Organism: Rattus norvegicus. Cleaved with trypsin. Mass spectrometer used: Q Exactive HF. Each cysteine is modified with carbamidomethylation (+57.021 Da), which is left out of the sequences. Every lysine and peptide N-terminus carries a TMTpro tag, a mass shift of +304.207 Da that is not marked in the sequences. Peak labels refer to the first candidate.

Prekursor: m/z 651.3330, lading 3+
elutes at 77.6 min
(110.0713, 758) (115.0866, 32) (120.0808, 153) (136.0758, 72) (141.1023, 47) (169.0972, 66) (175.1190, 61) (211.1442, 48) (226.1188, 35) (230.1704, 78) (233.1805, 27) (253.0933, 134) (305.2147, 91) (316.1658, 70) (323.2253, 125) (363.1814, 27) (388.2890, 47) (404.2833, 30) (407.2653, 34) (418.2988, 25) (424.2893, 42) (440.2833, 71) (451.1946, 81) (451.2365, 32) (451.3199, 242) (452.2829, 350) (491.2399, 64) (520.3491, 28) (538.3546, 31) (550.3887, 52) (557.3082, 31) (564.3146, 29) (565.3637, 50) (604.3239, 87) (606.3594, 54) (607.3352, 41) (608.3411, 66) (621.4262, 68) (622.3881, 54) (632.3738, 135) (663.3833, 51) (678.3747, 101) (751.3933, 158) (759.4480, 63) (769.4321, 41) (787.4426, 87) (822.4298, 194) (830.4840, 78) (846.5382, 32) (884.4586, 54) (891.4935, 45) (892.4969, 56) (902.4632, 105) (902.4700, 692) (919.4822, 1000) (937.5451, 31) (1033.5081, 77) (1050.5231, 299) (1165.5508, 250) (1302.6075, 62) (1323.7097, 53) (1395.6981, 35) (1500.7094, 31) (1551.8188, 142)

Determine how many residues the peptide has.
It has 14 residues.

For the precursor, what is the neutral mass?
The value is 1950.977 Da, the product of (m/z − 1.00728) and 3.

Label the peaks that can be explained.
mz,ion
919.4822,y8
110.0713,Imm-H
902.4700,b5
452.2829,b1
1050.5231,y9
1165.5508,y10
822.4298,y7
751.3933,y6
120.0808,Imm-F
632.3738,b3-H2O
253.0933,int(HD)
902.4632,y8-NH3
305.2147,cleaved tag
787.4426,b4
604.3239,y5
451.1946,int(PTHD)
1033.5081,b6
316.1658,int(PAF)
169.0972,int(PA)
491.2399,y4
759.4480,a4
1302.6075,y11
175.1190,y1
622.3881,a3
884.4586,b5-H2O
141.1023,int(PA-CO)
424.2893,a1
769.4321,b4-H2O
1500.7094,y13
557.3082,int(PAFIQ)
363.1814,y3

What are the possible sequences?
FPTHDMPAFIQMGR
Probability correct: 0.99
Also possible: none

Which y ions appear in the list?
y1, y3, y4, y5, y6, y7, y8, y9, y10, y11 and y13.

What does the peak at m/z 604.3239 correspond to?
The peak at m/z 604.3239 is assigned to y5, which represents the last 5 residues (IQMGR), charge 1+.